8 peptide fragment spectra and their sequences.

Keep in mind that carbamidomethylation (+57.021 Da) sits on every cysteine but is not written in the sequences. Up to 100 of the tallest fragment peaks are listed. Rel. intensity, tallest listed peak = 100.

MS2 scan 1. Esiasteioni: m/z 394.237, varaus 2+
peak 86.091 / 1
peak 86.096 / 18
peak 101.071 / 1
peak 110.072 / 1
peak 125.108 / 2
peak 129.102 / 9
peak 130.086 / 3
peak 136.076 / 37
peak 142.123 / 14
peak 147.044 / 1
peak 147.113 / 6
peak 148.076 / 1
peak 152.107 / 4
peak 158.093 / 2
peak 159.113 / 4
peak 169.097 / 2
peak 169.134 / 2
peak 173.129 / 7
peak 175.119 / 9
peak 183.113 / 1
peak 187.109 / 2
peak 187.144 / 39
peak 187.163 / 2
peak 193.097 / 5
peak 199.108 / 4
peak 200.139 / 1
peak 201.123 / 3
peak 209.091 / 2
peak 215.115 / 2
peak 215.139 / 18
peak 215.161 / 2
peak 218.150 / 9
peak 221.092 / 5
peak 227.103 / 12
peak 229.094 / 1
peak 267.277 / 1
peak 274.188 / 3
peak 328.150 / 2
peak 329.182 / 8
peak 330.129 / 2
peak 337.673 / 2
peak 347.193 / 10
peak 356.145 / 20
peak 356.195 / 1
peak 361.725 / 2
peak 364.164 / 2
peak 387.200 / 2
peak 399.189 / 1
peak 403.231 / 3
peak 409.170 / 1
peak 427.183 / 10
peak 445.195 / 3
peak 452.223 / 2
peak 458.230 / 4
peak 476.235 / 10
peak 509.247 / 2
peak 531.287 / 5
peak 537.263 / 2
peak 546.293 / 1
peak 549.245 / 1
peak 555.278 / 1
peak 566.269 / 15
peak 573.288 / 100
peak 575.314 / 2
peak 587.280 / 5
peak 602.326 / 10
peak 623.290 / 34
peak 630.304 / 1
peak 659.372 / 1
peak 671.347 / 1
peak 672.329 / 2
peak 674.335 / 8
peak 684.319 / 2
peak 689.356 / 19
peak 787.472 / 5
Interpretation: KLQAEAK
Conf.: probable, 90%
Theoretical neutral mass: 786.4600 Da; Bond coverage: 5 of 6
Peak labels: Imm-L/I at 86.096, y3 at 347.193, y2 at 218.150, y1-H2O at 129.102, y3-H2O at 329.182, y1 at 147.113, precursor at 787.472, y1-NH3 at 130.086, y2-NH3 at 201.123, y2-H2O at 200.139, y5 at 546.293, y6 at 659.372, Imm-Q at 101.071

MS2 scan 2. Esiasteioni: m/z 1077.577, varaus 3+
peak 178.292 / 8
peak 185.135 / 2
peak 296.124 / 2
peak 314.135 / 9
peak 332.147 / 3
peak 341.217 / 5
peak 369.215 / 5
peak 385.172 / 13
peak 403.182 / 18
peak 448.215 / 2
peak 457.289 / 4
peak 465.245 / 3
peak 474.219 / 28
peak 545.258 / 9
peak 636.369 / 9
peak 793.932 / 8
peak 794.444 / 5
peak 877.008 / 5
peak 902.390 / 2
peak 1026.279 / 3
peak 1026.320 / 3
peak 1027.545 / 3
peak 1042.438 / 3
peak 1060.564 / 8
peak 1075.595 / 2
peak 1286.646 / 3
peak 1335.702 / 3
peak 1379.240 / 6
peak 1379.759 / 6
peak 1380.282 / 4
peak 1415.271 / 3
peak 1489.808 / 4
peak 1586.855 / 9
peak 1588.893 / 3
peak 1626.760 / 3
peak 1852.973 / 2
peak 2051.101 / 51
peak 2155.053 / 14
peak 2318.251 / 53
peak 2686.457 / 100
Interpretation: (+42.01)-STTAAAPTGIPAVPGPVNPPPPEVSNPSKPGRK
Conf.: probable, 90%
Theoretical neutral mass: 3229.7095 Da; Bond coverage: 10 of 32
Peak labels: y27 at 2686.457, y23 at 2318.251, y20 at 2051.101, b5 at 474.219, b4 at 403.182, b4-H2O at 385.172, y15 at 1586.855, b6 at 545.258, b3-H2O at 314.135, y15++ at 793.932, y28++ at 1379.240, internal PTGI at 369.215, y4 at 457.289, y14 at 1489.808, b3 at 332.147, internal PGPVN at 465.245, y21++ at 1075.595

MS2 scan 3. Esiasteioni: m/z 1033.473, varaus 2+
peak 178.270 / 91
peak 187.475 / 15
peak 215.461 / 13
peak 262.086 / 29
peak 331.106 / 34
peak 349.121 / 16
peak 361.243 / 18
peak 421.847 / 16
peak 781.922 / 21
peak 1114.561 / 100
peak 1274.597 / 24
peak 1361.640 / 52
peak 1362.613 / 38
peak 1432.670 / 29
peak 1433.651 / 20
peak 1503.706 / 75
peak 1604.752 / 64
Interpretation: TCSLTAASCPYFCSVLTK
Conf.: secure, 99%
Theoretical neutral mass: 2064.9319 Da; Bond coverage: 9 of 17
Peak labels: y9 at 1114.561, y13 at 1503.706, y14 at 1604.752, y11 at 1361.640, b3-H2O at 331.106, b2 at 262.086, y12 at 1432.670, y10 at 1274.597, y3 at 361.243, b3 at 349.121

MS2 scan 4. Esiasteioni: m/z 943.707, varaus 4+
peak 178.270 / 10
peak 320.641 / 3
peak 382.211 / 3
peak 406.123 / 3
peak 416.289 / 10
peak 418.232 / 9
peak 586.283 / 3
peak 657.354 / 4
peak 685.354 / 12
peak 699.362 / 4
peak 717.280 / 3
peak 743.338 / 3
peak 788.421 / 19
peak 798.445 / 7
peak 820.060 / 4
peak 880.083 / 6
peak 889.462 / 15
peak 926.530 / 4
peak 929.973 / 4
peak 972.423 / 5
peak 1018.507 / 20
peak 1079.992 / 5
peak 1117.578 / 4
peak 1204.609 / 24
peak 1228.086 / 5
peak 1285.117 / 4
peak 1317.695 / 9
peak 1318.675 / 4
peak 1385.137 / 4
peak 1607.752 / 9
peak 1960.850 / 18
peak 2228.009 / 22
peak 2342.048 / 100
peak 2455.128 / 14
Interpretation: DHKEQFMENHHPGNSATPVANIISVETPTTAPSSK
Conf.: probable, 90%
Theoretical neutral mass: 3770.7959 Da; Bond coverage: 10 of 34
Peak labels: b21 at 2342.048, y12 at 1204.609, b20 at 2228.009, y10 at 1018.507, y8 at 788.421, b17 at 1960.850, y9 at 889.462, b22 at 2455.128, y4 at 418.232, y13 at 1317.695, b17-NH3++ at 972.423, y11 at 1117.578, b20+++ at 743.338, internal PVAN at 382.211

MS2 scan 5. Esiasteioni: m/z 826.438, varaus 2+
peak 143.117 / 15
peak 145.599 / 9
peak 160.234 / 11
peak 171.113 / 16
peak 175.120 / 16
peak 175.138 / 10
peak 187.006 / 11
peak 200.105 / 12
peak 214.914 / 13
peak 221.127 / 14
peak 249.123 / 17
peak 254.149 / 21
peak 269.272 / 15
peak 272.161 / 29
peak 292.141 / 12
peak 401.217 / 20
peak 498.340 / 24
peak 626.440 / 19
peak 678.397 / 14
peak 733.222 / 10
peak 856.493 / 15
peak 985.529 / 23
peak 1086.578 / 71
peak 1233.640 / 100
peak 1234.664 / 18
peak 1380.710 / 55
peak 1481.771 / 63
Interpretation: AVTFFTEDDKPLLR
Conf.: secure, 99%
Theoretical neutral mass: 1650.8617 Da; Bond coverage: 9 of 13
Peak labels: y10 at 1233.640, y9 at 1086.578, y12 at 1481.771, y11 at 1380.710, b3 at 272.161, y4 at 498.340, y8 at 985.529, b3-H2O at 254.149, b4-H2O at 401.217, y5 at 626.440, internal TF at 249.123, y1 at 175.120, b2 at 171.113, a2 at 143.117, y7 at 856.493, internal TF-CO at 221.127

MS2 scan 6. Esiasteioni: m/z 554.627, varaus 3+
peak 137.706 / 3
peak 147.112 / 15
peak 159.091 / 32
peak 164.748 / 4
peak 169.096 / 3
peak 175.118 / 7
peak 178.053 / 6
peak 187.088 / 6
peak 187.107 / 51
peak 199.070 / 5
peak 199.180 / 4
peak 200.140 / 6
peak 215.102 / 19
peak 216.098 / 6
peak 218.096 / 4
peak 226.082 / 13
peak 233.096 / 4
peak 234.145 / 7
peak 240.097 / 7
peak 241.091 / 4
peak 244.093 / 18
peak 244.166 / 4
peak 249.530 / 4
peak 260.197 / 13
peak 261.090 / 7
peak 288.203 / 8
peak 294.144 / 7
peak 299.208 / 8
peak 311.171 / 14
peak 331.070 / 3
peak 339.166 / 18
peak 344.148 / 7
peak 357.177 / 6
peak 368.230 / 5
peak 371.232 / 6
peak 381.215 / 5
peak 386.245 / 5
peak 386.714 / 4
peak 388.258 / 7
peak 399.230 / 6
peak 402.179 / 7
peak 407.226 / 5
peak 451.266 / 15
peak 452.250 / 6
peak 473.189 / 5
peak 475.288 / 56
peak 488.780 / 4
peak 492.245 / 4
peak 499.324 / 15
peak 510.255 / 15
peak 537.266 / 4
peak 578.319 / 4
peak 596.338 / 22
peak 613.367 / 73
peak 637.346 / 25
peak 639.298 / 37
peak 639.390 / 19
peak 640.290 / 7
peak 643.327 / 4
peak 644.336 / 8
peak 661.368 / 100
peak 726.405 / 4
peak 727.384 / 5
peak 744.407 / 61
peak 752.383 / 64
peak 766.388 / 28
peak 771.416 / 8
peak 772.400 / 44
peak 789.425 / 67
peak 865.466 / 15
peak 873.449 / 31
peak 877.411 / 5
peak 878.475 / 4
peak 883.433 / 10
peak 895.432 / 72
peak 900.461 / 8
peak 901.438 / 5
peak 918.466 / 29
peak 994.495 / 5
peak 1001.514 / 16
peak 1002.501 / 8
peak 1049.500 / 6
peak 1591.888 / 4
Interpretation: KGISLNMEQWSQLK
Conf.: secure, 99%
Theoretical neutral mass: 1660.8607 Da; Bond coverage: 10 of 13
Peak labels: y5 at 661.368, b6 at 613.367, y6 at 789.425, b7 at 744.407, y4 at 475.288, y6-NH3 at 772.400, Imm-W at 159.091, b8 at 873.449, y7 at 918.466, b6-NH3 at 596.338, b9 at 1001.514, y1 at 147.112, b5 at 499.324, y2 at 260.197, y6-H2O at 771.416, y7-H2O at 900.461, b3 at 299.208, y5-NH3 at 644.336, internal ME at 261.090, y3 at 388.258, internal QWS at 402.179, y3-NH3 at 371.232, internal SQ at 216.098, y8 at 1049.500, y7-NH3 at 901.438, b4-H2O at 368.230, b7-NH3 at 727.384, internal ME-CO at 233.096, b2-NH3 at 169.096

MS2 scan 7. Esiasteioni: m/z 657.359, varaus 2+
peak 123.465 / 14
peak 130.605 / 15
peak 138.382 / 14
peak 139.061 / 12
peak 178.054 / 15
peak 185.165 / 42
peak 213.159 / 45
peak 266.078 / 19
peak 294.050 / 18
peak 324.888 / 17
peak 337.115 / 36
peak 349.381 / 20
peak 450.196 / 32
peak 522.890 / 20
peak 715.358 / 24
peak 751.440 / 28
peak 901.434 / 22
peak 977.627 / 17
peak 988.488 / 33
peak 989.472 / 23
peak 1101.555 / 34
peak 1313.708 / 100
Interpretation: LVLSWADLGPDK
Conf.: probable, 90%
Theoretical neutral mass: 1312.7027 Da; Bond coverage: 4 of 11
Peak labels: precursor at 1313.708, b2 at 213.159, a2 at 185.165, y10 at 1101.555, y9 at 988.488, y7 at 715.358, y8 at 901.434

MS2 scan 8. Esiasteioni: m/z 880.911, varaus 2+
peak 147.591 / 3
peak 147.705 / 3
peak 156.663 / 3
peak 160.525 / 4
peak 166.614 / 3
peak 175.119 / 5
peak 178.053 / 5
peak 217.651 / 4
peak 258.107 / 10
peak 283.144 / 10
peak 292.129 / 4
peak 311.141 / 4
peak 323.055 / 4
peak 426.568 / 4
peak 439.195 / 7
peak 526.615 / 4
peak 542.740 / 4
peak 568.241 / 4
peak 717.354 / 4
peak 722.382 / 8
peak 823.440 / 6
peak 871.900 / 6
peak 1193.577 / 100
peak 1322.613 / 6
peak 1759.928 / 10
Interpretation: FYQEPSGETPSSLYR
Conf.: probable, 90%
Theoretical neutral mass: 1759.8053 Da; Bond coverage: 6 of 14
Peak labels: y11 at 1193.577, a2 at 283.144, internal QE at 258.107, y6 at 722.382, b3 at 439.195, y12 at 1322.613, y7 at 823.440, precursor-H2O++ at 871.900, y1 at 175.119, b4 at 568.241, internal YQ at 292.129, b2 at 311.141

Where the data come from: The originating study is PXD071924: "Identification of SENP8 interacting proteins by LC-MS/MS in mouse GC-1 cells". Material from Mus musculus was analysed. The study asks which proteins interact with the deneddylase SENP8 in the mouse spermatogonial cell line GC-1. Flag-tagged SENP8 was overexpressed and pulled down with anti-Flag beads, and the pull-down was compared with a negative control pull-down by label-free LC-MS/MS. Peptides were generated by digestion with trypsin. Instrument for these spectra: Orbitrap Fusion Lumos. Peaks come from MaxQuant's processed lists, in which most multiply charged fragments are given as 1+.